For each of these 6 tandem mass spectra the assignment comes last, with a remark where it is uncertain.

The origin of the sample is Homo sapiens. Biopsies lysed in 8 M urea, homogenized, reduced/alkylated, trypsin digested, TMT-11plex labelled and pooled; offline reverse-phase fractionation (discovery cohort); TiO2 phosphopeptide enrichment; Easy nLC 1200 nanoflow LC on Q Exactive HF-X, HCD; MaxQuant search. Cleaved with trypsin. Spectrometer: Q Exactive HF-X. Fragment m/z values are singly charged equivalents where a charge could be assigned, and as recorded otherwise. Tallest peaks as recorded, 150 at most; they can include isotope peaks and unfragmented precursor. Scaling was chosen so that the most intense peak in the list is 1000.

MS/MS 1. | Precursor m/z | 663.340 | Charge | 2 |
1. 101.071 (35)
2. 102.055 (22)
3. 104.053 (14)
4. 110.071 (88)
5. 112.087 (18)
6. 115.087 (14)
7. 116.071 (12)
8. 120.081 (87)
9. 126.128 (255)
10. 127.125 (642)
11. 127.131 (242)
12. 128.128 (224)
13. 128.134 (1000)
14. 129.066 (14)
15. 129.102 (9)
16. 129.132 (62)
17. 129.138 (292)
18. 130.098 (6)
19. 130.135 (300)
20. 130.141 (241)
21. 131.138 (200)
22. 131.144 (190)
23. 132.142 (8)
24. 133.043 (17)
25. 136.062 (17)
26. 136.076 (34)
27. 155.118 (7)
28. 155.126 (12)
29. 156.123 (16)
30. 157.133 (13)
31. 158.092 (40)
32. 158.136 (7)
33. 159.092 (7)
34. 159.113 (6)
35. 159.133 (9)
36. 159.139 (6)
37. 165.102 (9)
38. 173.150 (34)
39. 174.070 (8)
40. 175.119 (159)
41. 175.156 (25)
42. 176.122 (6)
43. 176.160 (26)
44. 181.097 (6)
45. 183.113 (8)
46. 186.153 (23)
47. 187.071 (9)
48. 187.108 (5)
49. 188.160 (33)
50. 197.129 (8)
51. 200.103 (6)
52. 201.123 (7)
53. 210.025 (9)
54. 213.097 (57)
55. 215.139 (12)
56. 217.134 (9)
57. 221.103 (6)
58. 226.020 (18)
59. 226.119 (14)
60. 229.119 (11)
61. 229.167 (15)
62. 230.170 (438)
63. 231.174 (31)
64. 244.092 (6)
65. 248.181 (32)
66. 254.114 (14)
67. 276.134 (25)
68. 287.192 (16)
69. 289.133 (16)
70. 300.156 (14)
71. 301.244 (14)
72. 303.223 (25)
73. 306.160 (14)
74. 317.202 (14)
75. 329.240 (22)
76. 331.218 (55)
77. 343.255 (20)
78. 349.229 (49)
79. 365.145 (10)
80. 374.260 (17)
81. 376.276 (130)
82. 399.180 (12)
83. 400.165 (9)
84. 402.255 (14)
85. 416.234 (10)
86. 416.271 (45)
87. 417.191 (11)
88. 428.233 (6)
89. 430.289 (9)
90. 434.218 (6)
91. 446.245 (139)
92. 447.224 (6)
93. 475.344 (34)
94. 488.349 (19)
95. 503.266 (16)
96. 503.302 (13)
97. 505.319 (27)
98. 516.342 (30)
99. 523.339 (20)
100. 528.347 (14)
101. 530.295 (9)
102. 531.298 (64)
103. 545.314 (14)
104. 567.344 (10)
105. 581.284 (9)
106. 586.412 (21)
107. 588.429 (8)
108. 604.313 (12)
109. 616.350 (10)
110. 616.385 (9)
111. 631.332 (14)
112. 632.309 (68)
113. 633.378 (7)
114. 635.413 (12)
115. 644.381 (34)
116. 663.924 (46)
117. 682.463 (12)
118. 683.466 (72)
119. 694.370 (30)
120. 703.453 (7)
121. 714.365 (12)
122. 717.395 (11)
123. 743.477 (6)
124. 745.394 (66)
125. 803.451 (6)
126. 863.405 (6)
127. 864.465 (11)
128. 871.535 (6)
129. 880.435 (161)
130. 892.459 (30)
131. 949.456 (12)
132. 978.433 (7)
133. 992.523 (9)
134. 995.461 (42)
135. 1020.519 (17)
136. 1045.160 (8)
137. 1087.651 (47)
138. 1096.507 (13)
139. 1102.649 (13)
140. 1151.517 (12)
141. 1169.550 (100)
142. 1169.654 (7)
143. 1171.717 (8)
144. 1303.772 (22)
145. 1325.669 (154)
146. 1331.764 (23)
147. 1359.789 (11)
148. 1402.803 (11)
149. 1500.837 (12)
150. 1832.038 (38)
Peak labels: y1 +R 175.12, y2 +M 306.16, y3 +Q 434.22, y4 +F 581.28, y5 +I 694.37, y7 +GE 880.44, y8 +N(deam) 995.46, b1 +(tmt)-T 331.22, b2 +N(deam) 446.25, b3 +G 503.27, b4 +E 632.31, b5 +I 745.39, b6 +F 892.46, b7 +Q 1020.52, y1-NH3 158.09, y2-NH3 289.13, y3-NH3 417.19, y7-NH3 863.41, y8-NH3 978.43, b2-H2O 428.23, a1 303.22, a4 604.31, a5 717.40, a6 864.47, a7 992.52, precursor 1325.67, internal-GEI 300.16, internal-GEIF 447.22, imm(Q) 101.07, imm(E) 102.06, imm(M) 104.05, imm(R-NH3) 112.09, imm(F) 120.08, tag ion 230.17, reporter 126.13, reporter 127.13, reporter 127.13, reporter 128.13, reporter 128.13, reporter 129.13, reporter 129.14, reporter 130.14, reporter 130.14, reporter 131.14, reporter 131.14, reporter M+1 132.14, y1 M+1 176.12, tag ion M+1 231.17
Possible sequences:
1) (tmt)-TN(deam)GEIFQMR (confident)
Modified residues: a TMT 6/10/11-plex tag on the N-terminus and deamidation on N2 | Theoretical neutral mass: 1324.6648 Da | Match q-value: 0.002

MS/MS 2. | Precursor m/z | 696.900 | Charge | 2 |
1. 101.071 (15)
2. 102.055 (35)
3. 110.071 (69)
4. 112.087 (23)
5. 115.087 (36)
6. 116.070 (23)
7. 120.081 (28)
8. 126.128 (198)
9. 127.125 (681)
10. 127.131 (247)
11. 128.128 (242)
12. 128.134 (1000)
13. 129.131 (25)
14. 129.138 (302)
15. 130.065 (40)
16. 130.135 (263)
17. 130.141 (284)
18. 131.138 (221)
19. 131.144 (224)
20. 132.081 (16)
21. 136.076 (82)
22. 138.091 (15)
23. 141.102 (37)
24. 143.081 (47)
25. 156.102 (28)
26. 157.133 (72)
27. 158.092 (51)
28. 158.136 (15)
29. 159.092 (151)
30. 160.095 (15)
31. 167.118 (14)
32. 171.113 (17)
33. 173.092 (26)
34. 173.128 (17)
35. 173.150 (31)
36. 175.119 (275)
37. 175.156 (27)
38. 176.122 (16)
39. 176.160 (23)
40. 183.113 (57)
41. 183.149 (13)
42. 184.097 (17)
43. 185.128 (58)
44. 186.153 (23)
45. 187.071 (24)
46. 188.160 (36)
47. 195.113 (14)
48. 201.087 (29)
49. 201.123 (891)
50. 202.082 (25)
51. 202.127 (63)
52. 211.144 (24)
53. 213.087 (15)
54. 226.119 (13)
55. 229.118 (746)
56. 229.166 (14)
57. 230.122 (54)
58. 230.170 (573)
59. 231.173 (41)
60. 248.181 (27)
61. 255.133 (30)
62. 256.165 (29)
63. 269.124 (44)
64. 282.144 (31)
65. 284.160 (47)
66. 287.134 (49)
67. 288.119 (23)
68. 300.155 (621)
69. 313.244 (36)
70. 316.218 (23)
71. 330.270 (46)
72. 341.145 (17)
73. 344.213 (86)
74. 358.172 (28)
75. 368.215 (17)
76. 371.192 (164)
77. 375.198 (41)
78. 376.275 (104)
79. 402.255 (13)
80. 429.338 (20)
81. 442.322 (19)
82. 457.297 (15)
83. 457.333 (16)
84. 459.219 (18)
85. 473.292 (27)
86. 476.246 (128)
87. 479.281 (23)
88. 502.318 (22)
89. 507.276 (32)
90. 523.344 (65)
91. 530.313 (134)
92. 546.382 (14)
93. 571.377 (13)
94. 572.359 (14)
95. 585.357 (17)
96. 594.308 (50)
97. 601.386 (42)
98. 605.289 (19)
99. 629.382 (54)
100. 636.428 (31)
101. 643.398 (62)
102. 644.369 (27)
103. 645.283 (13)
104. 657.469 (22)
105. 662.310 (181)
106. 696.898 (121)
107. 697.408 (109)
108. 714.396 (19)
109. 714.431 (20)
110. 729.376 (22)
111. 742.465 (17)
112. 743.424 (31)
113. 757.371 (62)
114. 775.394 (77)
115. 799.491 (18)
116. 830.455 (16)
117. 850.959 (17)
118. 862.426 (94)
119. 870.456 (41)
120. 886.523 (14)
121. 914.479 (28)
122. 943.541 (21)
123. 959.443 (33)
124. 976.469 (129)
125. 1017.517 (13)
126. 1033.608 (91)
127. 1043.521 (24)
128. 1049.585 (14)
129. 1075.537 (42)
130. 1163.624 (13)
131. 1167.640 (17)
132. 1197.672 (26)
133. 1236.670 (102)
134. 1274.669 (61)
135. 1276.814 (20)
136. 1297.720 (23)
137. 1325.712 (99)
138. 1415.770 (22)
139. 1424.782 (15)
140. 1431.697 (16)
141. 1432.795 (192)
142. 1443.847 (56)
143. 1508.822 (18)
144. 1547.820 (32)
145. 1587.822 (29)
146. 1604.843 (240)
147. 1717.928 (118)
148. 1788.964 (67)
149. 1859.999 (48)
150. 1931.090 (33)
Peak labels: y1 +K(tmt) 376.28, y2 +F 523.34, y3 +I 636.43, y4 +Y 799.49, y5 +S 886.52, y6 +Y 1049.59, b1 +(tmt)-N 344.21, b2 +Y 507.28, b3 +S 594.31, b4 +Y 757.37, b5 +I 870.46, b6 +F 1017.52, a1 316.22, a2 479.28, a4 729.38, precursor++ 696.90, imm(F) 120.08, imm(Y) 136.08, tag ion 230.17, reporter 126.13, reporter 127.13, reporter 127.13, reporter 128.13, reporter 128.13, reporter 129.13, reporter 129.14, reporter 130.14, reporter 130.14, reporter 131.14, reporter 131.14, tag ion M+1 231.17
Possible sequences:
1) (tmt)-NYSYIFK(tmt) (likely)

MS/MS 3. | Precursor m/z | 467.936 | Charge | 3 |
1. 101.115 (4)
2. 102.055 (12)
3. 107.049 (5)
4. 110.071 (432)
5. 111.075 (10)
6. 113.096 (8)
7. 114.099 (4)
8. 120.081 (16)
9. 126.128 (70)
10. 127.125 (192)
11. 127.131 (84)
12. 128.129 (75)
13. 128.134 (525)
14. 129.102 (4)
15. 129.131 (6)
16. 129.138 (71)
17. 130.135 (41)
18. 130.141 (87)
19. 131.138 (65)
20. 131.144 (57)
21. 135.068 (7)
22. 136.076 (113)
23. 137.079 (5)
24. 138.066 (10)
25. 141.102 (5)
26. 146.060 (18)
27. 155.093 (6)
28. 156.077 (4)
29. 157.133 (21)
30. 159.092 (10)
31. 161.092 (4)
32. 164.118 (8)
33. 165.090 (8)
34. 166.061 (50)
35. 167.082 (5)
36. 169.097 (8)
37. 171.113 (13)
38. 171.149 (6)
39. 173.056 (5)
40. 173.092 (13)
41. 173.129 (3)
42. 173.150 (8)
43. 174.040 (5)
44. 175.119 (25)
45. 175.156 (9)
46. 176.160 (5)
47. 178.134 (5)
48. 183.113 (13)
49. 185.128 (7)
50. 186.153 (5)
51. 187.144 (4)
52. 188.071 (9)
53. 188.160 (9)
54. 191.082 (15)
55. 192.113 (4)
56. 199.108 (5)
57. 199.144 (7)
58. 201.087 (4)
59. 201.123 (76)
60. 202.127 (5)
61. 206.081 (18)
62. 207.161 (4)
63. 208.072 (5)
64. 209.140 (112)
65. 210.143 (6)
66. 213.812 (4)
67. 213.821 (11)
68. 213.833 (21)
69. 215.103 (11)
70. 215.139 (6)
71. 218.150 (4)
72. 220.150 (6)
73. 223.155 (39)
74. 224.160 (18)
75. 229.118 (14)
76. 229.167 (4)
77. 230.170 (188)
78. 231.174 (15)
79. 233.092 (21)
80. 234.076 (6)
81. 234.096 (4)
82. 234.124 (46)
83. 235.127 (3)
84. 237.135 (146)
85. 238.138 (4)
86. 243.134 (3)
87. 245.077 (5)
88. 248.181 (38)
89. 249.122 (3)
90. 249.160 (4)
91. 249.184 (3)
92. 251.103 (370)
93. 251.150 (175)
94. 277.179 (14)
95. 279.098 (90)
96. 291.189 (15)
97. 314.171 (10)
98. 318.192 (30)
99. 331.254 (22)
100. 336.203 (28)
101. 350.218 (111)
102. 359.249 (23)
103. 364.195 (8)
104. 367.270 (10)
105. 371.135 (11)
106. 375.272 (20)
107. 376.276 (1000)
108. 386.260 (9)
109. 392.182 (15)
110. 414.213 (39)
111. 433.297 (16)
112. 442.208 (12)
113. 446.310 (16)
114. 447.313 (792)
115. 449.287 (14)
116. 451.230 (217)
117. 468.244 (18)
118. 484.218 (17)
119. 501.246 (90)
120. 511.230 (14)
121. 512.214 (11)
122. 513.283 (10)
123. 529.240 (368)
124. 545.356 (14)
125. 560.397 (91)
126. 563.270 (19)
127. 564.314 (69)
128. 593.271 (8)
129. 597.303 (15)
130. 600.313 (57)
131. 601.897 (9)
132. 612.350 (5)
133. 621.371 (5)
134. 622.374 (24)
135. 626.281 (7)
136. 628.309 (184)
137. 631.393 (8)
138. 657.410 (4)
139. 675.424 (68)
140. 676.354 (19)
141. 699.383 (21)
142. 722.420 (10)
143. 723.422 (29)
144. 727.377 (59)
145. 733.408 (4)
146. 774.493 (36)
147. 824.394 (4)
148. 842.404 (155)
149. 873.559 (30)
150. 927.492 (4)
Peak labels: y1 +K(tmt) 376.28, y2 +A 447.31, y3 +L 560.40, y4 +D 675.42, y5 +V 774.49, y6 +V 873.56, b2 +DY 279.10, b3 +I 392.18, b4 +H 529.24, b5 +V 628.31, b6 +V 727.38, b6++ 364.20, b7 +D 842.40, y1-NH3 359.25, y4-H2O 657.41, b4-H2O 511.23, b7-H2O 824.39, a2 251.10, a4 501.25, a5 600.31, a6 699.38, internal-LA-CO 157.13, internal-VV-CO 171.15, internal-LA 185.13, internal-VV 199.14, internal-DL-CO 201.12, internal-HV-CO 209.14, internal-VD 215.10, internal-IH-CO 223.16, internal-DL 229.12, internal-HV 237.14, internal-IH 251.15, internal-VVD 314.17, internal-HVV 336.20, internal-IHV 350.22, internal-YIH 414.21, internal-IHVV 449.29, internal-HVVD 451.23, internal-YIHV 513.28, imm(H) 110.07, imm(Y) 136.08, tag ion 230.17, reporter 126.13, reporter 127.13, reporter 127.13, reporter 128.13, reporter 128.13, reporter 129.13, reporter 129.14, reporter 130.14, reporter 130.14, reporter 131.14, reporter 131.14, imm(H) M+1 111.08, imm(Y) M+1 137.08, internal-DL-CO M+1 202.13, internal-HV-CO M+1 210.14, tag ion M+1 231.17, internal-HV M+1 238.14
Possible sequences:
1) DYIHVVDLAK(tmt) (confident)
Modified residues: a TMT 6/10/11-plex tag on K10 | Theoretical neutral mass: 1400.7867 Da | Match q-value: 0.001

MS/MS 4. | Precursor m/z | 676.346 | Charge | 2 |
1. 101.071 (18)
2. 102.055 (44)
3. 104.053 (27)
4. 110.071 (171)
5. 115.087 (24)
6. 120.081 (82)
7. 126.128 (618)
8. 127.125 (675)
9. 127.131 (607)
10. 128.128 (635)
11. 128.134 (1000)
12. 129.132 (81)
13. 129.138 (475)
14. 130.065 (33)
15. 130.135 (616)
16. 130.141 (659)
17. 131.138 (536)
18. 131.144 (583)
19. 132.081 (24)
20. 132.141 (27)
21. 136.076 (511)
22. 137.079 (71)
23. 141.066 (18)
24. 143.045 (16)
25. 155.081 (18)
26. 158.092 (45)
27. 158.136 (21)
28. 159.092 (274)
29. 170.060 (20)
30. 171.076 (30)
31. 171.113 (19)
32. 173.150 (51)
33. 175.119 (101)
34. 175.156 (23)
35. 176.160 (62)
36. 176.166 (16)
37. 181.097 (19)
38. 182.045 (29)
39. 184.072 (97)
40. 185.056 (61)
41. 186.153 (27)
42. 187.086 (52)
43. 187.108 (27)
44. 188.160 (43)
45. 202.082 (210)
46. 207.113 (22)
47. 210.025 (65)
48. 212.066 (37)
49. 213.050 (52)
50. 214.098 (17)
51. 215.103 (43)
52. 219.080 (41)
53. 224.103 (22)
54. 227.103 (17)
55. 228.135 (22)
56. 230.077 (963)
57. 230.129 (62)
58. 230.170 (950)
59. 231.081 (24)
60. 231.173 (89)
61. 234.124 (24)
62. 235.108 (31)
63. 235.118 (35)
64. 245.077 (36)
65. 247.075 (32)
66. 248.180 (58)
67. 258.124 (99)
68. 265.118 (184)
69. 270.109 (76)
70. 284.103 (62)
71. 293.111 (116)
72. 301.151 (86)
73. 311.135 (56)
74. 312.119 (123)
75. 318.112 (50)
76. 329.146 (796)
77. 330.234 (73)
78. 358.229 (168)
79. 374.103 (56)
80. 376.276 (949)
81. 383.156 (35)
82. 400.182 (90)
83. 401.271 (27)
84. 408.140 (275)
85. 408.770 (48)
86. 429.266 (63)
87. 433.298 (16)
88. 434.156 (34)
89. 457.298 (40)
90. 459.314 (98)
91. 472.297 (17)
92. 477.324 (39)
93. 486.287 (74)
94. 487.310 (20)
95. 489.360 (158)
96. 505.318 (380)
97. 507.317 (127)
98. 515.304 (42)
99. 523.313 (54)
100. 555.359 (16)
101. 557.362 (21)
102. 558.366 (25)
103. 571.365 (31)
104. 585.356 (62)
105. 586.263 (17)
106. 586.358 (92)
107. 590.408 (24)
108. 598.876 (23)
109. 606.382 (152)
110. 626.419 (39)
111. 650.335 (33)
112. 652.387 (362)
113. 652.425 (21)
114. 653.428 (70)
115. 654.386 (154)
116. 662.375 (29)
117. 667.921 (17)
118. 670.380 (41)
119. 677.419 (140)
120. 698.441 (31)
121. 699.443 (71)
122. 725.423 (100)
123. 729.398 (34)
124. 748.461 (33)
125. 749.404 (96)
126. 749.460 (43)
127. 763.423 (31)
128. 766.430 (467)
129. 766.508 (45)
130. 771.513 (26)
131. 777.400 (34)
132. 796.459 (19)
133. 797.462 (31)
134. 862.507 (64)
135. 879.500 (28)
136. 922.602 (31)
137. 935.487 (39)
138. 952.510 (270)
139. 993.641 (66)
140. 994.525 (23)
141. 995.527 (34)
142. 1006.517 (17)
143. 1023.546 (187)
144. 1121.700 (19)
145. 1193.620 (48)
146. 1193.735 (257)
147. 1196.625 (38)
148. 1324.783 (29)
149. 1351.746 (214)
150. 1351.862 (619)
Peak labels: y1 +K(tmt) 376.28, y2 +E 505.32, y3 +F 652.39, y4 +N 766.43, y5 +W 952.51, y6 +A 1023.55, b2 +ND 230.08, b3 +V 329.15, b4 +A 400.18, b5 +W 586.26, y2-H2O 487.31, y4-NH3 749.40, y5-NH3 935.49, y6-NH3 1006.52, b2-H2O 212.07, b2-NH3 213.05, b3-H2O 311.14, b3-NH3 312.12, b4-NH3 383.16, a2 202.08, a3 301.15, internal-VA 171.11, internal-DV-CO 187.11, internal-DV 215.10, internal-AW-CO 230.13, internal-AW 258.12, imm(E) 102.06, imm(F) 120.08, imm(W) 159.09, tag ion 230.17, reporter 126.13, reporter 127.13, reporter 127.13, reporter 128.13, reporter 128.13, reporter 129.13, reporter 129.14, reporter 130.14, reporter 130.14, reporter 131.14, reporter 131.14, reporter M+1 132.14, b2 M+1 231.08, tag ion M+1 231.17
Possible sequences:
1) NDVAWNFEK(tmt) (confident)
Modified residues: a TMT 6/10/11-plex tag on K9 | Theoretical neutral mass: 1350.6771 Da | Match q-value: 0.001

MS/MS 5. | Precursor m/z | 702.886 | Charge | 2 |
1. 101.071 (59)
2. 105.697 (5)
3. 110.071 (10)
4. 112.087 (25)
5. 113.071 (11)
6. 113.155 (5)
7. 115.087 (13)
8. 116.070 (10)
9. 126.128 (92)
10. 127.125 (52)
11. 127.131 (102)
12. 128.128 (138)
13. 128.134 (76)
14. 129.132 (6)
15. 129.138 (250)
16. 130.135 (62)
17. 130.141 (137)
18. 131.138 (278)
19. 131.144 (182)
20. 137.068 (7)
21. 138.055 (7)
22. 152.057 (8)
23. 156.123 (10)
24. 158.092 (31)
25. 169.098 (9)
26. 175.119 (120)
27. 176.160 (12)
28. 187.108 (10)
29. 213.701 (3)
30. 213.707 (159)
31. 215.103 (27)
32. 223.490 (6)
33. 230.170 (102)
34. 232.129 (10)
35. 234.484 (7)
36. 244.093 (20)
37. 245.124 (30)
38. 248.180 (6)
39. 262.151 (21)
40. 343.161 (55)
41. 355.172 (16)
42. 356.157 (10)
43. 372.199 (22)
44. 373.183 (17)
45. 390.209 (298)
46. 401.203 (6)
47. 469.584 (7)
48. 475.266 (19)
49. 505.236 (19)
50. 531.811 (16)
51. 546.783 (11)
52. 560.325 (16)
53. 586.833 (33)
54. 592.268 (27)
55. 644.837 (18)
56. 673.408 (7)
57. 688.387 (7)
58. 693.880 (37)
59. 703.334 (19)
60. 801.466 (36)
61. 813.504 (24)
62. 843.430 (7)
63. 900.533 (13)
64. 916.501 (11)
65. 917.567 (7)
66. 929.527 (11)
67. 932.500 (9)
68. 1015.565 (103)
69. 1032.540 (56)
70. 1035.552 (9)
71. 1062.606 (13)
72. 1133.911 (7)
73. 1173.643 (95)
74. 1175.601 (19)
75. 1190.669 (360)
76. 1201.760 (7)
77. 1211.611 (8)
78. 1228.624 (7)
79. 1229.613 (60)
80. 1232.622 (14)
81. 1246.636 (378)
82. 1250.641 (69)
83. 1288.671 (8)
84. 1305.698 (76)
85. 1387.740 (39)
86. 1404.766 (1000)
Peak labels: y1 +R 175.12, y2 +S 262.15, y3 +Q 390.21, y4 +D 505.24, y5 +S 592.27, y6++ +K(tmt) 475.27, y7 +L 1062.61, y7++ 531.81, y8 +Q 1190.67, y9 +D 1305.70, b2 +VD 215.10, b3 +Q 343.16, b5 +LK(tmt) 813.50, b6 +S 900.53, b7 +D 1015.57, y1-NH3 158.09, y2-NH3 245.12, y3-H2O 372.20, y3-NH3 373.18, y6-NH3 932.50, y8-NH3 1173.64, y8-H2O++ 586.83, y9-NH3 1288.67, y9-NH3++ 644.84, a2 187.11, precursor-H2O++ 693.88, precursor 1404.77, internal-DQ 244.09, internal-K(tmt)SD 560.33, internal-LK(tmt)SD 673.41, internal-K(tmt)SDQ 688.39, imm(Q) 101.07, imm(R-NH3) 112.09, tag ion 230.17, reporter 126.13, reporter 127.13, reporter 127.13, reporter 128.13, reporter 128.13, reporter 129.13, reporter 129.14, reporter 130.14, reporter 130.14, reporter 131.14, reporter 131.14
Possible sequences:
1) VDQLK(tmt)SDQSR (confident)
Modified residues: a TMT 6/10/11-plex tag on K5 | Theoretical neutral mass: 1403.7571 Da | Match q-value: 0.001

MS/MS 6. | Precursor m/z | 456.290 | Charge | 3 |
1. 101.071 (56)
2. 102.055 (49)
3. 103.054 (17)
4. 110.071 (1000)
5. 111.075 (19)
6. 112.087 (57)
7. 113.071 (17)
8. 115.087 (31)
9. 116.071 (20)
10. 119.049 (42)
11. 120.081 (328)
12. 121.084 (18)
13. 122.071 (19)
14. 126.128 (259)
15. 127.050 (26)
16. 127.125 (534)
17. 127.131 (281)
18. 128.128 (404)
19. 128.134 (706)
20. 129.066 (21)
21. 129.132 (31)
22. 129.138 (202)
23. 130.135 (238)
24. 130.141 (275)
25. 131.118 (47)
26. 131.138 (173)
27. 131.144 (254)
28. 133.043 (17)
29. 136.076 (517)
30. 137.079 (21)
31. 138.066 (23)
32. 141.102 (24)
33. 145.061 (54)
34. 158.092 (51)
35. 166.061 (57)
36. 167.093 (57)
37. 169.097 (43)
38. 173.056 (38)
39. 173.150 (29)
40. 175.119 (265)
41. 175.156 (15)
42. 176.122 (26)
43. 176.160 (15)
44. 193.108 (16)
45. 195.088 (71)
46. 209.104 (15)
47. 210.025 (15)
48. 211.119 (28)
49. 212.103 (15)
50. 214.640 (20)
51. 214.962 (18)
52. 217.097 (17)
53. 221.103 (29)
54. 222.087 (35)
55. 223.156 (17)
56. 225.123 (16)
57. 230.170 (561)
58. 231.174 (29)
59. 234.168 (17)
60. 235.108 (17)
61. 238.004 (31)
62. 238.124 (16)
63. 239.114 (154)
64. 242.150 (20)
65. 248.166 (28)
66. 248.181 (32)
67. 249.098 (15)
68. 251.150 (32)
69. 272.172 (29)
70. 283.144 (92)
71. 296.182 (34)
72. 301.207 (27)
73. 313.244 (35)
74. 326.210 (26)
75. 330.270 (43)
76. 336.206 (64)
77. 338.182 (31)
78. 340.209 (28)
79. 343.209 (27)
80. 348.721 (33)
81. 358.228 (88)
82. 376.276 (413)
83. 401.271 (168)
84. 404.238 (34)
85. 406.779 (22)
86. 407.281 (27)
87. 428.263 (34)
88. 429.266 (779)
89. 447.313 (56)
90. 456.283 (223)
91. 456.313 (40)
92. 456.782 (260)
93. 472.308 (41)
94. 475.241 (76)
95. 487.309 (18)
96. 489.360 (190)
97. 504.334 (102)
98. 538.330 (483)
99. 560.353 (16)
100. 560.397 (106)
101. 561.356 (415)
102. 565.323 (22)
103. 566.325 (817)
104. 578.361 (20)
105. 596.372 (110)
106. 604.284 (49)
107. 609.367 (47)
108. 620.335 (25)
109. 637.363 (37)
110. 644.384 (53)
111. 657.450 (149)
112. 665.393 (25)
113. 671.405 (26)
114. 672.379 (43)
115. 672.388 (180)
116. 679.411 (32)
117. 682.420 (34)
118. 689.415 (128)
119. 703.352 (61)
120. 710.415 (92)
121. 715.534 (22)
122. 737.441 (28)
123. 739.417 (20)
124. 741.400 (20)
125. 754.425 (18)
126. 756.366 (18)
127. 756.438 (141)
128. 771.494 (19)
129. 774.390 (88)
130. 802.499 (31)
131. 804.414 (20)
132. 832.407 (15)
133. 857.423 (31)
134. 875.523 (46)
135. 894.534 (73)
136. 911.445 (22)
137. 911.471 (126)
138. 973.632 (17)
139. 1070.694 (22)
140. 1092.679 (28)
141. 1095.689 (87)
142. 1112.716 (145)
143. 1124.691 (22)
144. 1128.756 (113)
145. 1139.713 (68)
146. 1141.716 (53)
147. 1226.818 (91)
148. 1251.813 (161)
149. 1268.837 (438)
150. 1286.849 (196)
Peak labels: y1 +K(tmt) 376.28, y2 +L 489.36, y3 +A 560.40, y4 +P 657.45, y5 +N 771.49, y6 +K(tmt) 1128.76, b2 +TH 239.11, b3 +K(tmt) 596.37, b4 +N 710.42, b5++ +P 404.24, b2-H2O 221.10, b3-H2O 578.36, a2 211.12, a4 682.42, internal-HK(tmt)N 609.37, imm(H) 110.07, tag ion 230.17, reporter 126.13, reporter 127.13, reporter 127.13, reporter 128.13, reporter 128.13, reporter 129.13, reporter 129.14, reporter 130.14, reporter 130.14, reporter 131.14, reporter 131.14, imm(H) M+1 111.08, tag ion M+1 231.17
Possible sequences:
1) THK(tmt)NPALK(tmt) (confident)
Modified residues: a TMT 6/10/11-plex tag on K3 and a TMT 6/10/11-plex tag on K8 | Theoretical neutral mass: 1365.8498 Da | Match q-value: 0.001